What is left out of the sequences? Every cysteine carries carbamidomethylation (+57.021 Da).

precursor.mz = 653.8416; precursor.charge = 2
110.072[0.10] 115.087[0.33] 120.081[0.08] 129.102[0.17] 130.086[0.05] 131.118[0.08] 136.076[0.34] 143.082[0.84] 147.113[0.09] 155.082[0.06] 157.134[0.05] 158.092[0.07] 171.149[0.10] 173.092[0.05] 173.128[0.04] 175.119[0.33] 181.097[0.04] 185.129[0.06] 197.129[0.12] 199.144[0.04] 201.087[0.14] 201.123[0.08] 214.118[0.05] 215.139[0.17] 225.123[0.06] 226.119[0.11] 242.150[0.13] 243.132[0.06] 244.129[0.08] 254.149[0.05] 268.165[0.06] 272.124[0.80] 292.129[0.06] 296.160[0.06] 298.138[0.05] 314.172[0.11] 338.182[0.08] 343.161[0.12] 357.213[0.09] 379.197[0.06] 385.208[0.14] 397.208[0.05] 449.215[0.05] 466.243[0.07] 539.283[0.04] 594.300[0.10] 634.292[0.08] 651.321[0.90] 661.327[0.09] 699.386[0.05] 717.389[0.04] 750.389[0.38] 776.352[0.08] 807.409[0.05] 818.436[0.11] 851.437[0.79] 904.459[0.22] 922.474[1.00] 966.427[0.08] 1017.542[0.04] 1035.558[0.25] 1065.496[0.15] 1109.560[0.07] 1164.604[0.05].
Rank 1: AAEIATVGQQYR (99%)
Modifications: none | Elemental formula: C56H91N17O19 | Precursor mass error: +0.7 ppm | Cleavages seen: 10 of 11 | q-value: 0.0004 | Measured neutral mass: 1305.669 Da
Peak assignments: 115.087 is a2+; 136.076 is Imm-Y; 143.082 is b2+; 155.082 is int(AT-H2O); 157.134 is int(IA-CO); 158.092 is y1-NH3+; 173.092 is int(AT); 173.128 is int(TV-CO); 175.119 is y1+; 185.129 is int(IA); 201.087 is int(AE); 201.123 is int(TV); 215.139 is int(EI-CO); 225.123 is int(EI-H2O); 243.132 is int(EI); 244.129 is a3+; 272.124 is b3+; 292.129 is int(QY); 296.160 is int(AEI-H2O); 314.172 is int(AEI); 338.182 is y2+; 357.213 is a4+; 385.208 is b4+; 449.215 is y3-NH3+; 466.243 is y3+; 539.283 is b6-H2O+; 594.300 is y4+; 634.292 is y5-NH3+; 651.321 is y5+; 750.389 is y6+; 851.437 is y7+; 904.459 is y8-H2O+; 922.474 is y8+; 1017.542 is y9-H2O+; 1035.558 is y9+; 1164.604 is y10+

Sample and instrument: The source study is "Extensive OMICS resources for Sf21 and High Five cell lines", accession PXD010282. Species listed for the study: Spodoptera frugiperda and Trichoplusia ni. Recorded for this sample: strain: Sf21; material: cells; extract: tryptic peptides, high pH reversed-phase prefractionated; method: MaxQuant Andromeda peak list, HCD FTMS. The digest was prepared with trypsin. Processing: isotope clusters collapsed and converted to charge 1; other peaks left as measured.